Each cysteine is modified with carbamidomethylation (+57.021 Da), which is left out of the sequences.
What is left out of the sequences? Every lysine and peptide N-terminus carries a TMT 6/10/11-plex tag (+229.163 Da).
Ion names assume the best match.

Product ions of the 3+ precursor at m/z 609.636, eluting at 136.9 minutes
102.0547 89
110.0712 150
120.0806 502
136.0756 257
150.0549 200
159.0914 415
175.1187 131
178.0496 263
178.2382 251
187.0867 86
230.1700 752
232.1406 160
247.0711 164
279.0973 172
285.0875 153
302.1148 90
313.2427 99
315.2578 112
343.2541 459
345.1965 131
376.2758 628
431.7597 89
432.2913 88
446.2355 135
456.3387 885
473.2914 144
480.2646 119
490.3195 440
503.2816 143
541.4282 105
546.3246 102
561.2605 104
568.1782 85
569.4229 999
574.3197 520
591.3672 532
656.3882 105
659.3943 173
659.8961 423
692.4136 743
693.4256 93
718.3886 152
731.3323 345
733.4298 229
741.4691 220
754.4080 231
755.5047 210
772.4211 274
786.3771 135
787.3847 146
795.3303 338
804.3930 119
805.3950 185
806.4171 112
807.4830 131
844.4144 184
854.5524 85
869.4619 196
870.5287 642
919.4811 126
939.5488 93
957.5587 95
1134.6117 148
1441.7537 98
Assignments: F immonium 120.0806, W immonium 159.0914, y1 175.1187, cleaved tag 230.1700, y2 232.1406, y4 446.2355, b2 503.2816, a3 546.3246, y5 561.2605, b3 574.3197, y7-CH4SO 731.3323, b5-H2O 754.4080, b5 772.4211, y7 795.3303, y8-CH4SO 844.4144, b6 919.4811
Ranked matches:
- SWAPTFLSM[Oxidation]DVDGR | 99%
PTMs: oxidation on M9 | Molecular formula: C78[13C]4H124N19[15N]O25S | Monoisotopic mass: 1825.8872 Da | Explained intensity: 28% | Backbone bonds with an ion: 9 of 13 | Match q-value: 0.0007 | Taxon: Felis catus | Precursor neutral mass: 1825.886 Da

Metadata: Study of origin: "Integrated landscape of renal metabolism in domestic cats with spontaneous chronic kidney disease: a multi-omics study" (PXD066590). The sample was prepared from Felis catus. The sample: material: kidney medulla. Protein digestion was performed with trypsin. For these measurements the instrument was Orbitrap Fusion Lumos.